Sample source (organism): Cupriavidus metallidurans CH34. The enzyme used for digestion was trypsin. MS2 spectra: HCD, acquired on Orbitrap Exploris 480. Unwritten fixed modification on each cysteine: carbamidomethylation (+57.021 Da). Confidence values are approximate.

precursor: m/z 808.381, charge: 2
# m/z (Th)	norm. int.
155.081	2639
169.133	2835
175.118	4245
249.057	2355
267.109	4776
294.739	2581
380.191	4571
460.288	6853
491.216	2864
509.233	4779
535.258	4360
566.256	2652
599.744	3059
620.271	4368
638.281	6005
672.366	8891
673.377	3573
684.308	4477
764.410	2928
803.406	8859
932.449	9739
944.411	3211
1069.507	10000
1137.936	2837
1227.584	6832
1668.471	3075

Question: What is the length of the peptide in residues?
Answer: 15 residues in total.

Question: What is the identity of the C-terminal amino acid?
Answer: Arginine, i.e. R.

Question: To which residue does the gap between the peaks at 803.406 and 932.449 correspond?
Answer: With a residue mass of 129.043, glutamate (E) matches the gap of 129.043.

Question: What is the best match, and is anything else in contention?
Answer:
  GPSFSAHEMPDVVSR [near certain, 99%]

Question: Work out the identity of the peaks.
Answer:
  155.081 b2
  175.118 y1
  267.109 int(HE)
  460.288 y4
  535.258 y9++
  672.366 y6
  684.308 b7
  803.406 y7
  932.449 y8
  1069.507 y9
  1227.584 y11

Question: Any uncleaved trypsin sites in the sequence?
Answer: It has none.

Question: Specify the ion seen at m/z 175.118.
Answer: That's y1 at m/z 175.118, in other words the last residue (R), charge 1+.